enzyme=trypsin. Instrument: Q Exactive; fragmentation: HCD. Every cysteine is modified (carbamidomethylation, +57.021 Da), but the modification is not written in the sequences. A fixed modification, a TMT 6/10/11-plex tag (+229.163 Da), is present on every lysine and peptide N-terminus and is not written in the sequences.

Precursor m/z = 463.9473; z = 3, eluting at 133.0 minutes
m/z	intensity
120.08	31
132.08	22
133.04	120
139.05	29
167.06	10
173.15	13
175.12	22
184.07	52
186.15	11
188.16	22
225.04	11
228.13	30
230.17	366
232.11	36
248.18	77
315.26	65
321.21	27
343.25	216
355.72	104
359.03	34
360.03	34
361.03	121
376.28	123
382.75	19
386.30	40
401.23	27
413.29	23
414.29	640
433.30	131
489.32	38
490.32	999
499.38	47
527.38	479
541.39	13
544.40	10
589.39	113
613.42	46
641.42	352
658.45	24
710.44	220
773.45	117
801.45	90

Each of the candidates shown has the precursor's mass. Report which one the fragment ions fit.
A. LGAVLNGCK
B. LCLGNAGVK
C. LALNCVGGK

C, that is, LALNCVGGK.

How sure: confident
Fragment matches: 376.28 -> y1, 433.30 -> y2, 490.32 -> y3, 589.39 -> y4, 343.25 -> b1, 414.29 -> b2, 527.38 -> b3, 641.42 -> b4, 801.45 -> b5, 315.26 -> a1, 386.30 -> a2, 499.38 -> a3, 613.42 -> a4, 773.45 -> a5, 228.13 -> LN internal, 133.04 -> immonium C(cam), 230.17 -> whole tag